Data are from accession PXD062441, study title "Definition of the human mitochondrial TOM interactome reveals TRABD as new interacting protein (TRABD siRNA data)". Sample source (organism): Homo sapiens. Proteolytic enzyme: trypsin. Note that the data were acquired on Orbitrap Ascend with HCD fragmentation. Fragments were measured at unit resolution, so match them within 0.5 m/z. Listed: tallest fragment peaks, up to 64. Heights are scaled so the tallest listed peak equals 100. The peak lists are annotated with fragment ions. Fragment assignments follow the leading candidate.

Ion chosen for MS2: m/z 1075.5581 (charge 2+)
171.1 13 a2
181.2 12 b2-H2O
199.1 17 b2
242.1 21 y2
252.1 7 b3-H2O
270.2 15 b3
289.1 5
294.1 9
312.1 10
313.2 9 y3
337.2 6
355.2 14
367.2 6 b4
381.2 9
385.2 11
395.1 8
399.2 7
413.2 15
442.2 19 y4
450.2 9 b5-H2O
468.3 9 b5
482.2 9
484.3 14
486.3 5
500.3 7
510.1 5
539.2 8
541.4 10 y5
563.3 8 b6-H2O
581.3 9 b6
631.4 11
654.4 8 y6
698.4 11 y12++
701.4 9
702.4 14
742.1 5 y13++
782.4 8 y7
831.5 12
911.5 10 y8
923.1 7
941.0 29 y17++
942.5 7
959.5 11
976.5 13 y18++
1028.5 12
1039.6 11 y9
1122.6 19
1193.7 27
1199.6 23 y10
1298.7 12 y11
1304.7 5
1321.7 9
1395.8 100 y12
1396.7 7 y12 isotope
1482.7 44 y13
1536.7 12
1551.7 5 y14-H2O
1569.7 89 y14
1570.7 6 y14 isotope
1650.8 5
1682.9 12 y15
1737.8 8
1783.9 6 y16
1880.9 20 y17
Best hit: VVAPTISSPVC[Carbamidomethyl]QEQLVEAGR[Label:13C(6)15N(4)]
Confidence: high, 99%
Modified residues: carbamidomethylation on C11 and a heavy SILAC label on R20
Formula: C85[13C]6H154N22[15N]4O31S
Error: -2.8 ppm
Explained intensity: 65%
Bond coverage: 17 of 19
From protein: Talin-1 (TLN1, Q9Y490)
Residues: 722-741
Organism: Homo sapiens
Measured neutral mass: 2149.102 Da